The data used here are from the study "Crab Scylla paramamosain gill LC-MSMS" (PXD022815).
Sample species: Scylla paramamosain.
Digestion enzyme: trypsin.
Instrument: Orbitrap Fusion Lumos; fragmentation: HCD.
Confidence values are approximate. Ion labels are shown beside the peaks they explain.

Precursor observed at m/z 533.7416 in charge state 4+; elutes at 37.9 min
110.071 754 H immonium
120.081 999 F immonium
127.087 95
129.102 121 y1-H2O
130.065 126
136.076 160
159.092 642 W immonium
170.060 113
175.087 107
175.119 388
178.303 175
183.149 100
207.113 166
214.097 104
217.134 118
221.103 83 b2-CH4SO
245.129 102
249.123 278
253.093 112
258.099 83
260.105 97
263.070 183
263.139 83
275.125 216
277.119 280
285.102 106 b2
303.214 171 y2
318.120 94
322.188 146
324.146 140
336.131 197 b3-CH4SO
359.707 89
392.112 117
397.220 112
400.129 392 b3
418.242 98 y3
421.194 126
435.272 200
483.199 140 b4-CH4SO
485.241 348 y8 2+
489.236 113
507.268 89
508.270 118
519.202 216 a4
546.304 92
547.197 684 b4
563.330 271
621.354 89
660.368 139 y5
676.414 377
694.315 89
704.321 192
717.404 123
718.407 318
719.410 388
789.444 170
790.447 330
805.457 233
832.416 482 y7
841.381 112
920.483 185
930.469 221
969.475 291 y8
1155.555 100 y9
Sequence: HM[+15.9949]DFPFWWHGDEIDRK, probability 98%
PTMs: oxidation on M2 | Formula: C99H130N26O26S | Precursor mass error: +0.1 ppm | Bond coverage: 9 of 15 | Neutral mass: 2130.937 Da | Specificity: one end was not made by the enzyme | Residues the ladder does not order: H1-M2, P5-W7, G10-D11, E12-I13, R15-K16